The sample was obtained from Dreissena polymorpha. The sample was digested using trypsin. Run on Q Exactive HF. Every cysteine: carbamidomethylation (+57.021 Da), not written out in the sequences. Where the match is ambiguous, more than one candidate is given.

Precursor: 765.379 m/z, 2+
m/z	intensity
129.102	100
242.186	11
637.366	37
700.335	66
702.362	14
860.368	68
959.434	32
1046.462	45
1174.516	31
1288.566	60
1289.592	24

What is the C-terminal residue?
R (arginine).

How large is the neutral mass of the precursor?
It comes to 1528.743 Da, via (m/z − 1.00728) × 2.

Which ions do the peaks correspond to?
700.34 y6+
860.37 y7+ +C
959.43 y8+ +V
1046.46 y9+ +S
1174.52 y10+ +Q
1288.57 y11+ +N
242.19 b2+ +IK

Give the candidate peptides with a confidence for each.
IKNQSVCPENNAR
Est. probability: 0.99

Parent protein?
Vitellogenin domain-containing protein (DPMN_085284, A0A9D3YGL5), residues 355 to 367.

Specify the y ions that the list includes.
y6, y7, y8, y9, y10 and y11.

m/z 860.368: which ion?
The m/z 860.368 peak is y7+, meaning the last 7 residues (CPENNAR), charge 1+.